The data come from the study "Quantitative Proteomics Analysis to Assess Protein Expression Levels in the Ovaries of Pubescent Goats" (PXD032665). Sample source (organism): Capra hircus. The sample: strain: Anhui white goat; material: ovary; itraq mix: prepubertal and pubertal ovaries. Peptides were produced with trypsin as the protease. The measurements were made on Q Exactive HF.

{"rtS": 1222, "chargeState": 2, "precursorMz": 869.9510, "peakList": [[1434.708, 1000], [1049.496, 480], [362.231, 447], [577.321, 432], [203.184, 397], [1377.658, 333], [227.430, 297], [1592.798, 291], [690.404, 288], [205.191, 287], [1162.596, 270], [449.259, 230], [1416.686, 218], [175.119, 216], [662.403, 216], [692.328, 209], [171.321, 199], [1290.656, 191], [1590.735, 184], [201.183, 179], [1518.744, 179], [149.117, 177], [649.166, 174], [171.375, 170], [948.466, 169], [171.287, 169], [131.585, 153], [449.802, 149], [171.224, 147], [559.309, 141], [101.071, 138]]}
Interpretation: (itraq8)-GSQITQQSTNQSR, probability 0.99
Modifications: an iTRAQ 8-plex tag on the N-terminus; Formula: C62[13C]7H119N24[15N]O27; Calculated mass: 1737.8912 Da; Error: -2.2 ppm; Explained intensity: 44%; Bond coverage: 7 of 12; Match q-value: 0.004
Peak assignments:
y_9	1049.496
b_1	362.231
b_3	577.321
y_12	1377.658
b_4	690.404
y_10	1162.596
b_2	449.259
y_1	175.119
y_6	692.328
y_11	1290.656
y_8	948.466
b_3-H2O	559.309
imm Q	101.071